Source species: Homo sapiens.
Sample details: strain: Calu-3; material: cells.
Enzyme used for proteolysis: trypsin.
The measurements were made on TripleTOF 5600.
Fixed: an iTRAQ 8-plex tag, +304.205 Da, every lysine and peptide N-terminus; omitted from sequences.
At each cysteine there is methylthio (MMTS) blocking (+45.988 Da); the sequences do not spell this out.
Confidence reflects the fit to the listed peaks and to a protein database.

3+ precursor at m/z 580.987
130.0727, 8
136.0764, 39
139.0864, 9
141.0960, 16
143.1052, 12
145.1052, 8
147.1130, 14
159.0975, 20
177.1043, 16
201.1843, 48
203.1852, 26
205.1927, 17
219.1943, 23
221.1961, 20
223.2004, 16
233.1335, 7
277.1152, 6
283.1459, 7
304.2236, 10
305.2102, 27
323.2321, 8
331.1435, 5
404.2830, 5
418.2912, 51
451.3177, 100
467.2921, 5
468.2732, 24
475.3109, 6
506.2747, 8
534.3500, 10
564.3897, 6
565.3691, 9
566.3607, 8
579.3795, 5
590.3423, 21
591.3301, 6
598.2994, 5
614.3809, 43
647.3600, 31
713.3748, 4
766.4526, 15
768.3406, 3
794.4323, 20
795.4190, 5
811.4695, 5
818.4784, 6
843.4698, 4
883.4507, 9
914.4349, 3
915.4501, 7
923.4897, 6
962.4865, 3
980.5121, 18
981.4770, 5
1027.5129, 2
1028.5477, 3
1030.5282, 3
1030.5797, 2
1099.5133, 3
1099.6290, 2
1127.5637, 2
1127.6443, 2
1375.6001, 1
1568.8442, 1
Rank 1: LGDGFEGFYK - 0.99
Modifications: only the fixed ones
Molecular formula: C68[13C]14H121N17[15N]2O22
Calculated mass: 1739.9344 Da
Share of listed intensity explained: 45%
Bond coverage: 9 of 9
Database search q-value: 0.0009
Source protein: Endoplasmic reticulum aminopeptidase 2 (ERAP2, Q6P179)
Neutral mass: 1739.939 Da
Order taken from the database: none
Assignments:
130.0727, 8 unknown
136.0764, 39 immonium Y
139.0864, 9 unknown
141.0960, 16 unknown
143.1052, 12 unknown
145.1052, 8 unknown
147.1130, 14 unknown
159.0975, 20 unknown
177.1043, 16 unknown
201.1843, 48 unknown
203.1852, 26 unknown
205.1927, 17 unknown
219.1943, 23 unknown
221.1961, 20 unknown
223.2004, 16 unknown
233.1335, 7 unknown
277.1152, 6 internal FE
283.1459, 7 unknown
304.2236, 10 unknown
305.2102, 27 whole tag
323.2321, 8 unknown
331.1435, 5 unknown
404.2830, 5 unknown
418.2912, 51 b1
451.3177, 100 y1
467.2921, 5 unknown
468.2732, 24 unknown
475.3109, 6 b2
506.2747, 8 unknown
534.3500, 10 unknown
564.3897, 6 unknown
565.3691, 9 unknown
566.3607, 8 unknown
579.3795, 5 unknown
590.3423, 21 b3
591.3301, 6 unknown
598.2994, 5 unknown
614.3809, 43 y2
647.3600, 31 b4
713.3748, 4 unknown
766.4526, 15 unknown
768.3406, 3 unknown
794.4323, 20 b5
795.4190, 5 unknown
811.4695, 5 unknown
818.4784, 6 y4
843.4698, 4 unknown
883.4507, 9 unknown
914.4349, 3 unknown
915.4501, 7 unknown
923.4897, 6 b6
962.4865, 3 b7-H2O
980.5121, 18 b7
981.4770, 5 unknown
1027.5129, 2 unknown
1028.5477, 3 unknown
1030.5282, 3 unknown
1030.5797, 2 unknown
1099.5133, 3 unknown
1099.6290, 2 unknown
1127.5637, 2 b8
1127.6443, 2 unknown
1375.6001, 1 unknown
1568.8442, 1 unknown